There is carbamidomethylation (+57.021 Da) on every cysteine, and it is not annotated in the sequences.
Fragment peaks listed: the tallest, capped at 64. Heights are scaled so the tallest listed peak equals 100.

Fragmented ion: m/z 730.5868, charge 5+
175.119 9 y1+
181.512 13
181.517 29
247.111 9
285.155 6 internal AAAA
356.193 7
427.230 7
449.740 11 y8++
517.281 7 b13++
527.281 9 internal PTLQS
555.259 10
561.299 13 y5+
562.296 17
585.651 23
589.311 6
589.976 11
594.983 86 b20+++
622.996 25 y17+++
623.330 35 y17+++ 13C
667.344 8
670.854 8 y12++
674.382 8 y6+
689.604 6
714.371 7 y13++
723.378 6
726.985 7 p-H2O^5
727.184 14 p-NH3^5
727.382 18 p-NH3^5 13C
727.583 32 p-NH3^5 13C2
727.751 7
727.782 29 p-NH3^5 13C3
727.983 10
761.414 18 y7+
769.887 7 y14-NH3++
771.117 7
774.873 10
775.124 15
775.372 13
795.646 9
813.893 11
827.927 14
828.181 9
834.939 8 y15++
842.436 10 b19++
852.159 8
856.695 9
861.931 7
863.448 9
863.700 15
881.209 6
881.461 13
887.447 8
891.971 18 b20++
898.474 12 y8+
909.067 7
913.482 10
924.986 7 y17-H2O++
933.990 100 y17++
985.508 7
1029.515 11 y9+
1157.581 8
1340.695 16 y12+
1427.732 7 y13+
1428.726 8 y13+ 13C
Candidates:
#1 KAAAAAAAAGAAHAAKNEHVPTLQSPTLMHSLGTLDR (90%)
Modified residues: none
Calculated monoisotopic mass: 3647.8954 Da
Explained intensity: 60%
Backbone bonds with an ion: 12 of 36
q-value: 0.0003
Taxon: Chlamydomonas reinhardtii
Precursor neutral mass: 3647.898 Da
Order not shown by the fragments: K1-H13, A14-H19, P21-T22, L23-Q24, P26-L28, G33-D36

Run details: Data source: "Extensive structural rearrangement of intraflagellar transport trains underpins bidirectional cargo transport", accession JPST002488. Derived from Chlamydomonas reinhardtii. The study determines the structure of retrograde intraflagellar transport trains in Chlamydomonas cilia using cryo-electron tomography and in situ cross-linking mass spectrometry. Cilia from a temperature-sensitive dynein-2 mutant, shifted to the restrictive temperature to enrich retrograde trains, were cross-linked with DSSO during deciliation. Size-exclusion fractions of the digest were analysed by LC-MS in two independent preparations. Sample details: strain: CC-4422 (dhc1b-3, mt+); genotype: dhc1b-3 temperature-sensitive dynein-2 heavy chain mutant; material: cilia; treatment: 34 °C for 10 hours, in situ DSSO cross-linking; medium: Tris-acetate-phosphate (TAP); extract: DSSO cross-linked peptides, size exclusion chromatography fraction; fraction: SEC B2. The peptides result from digestion with trypsin. Data were collected on Orbitrap Eclipse.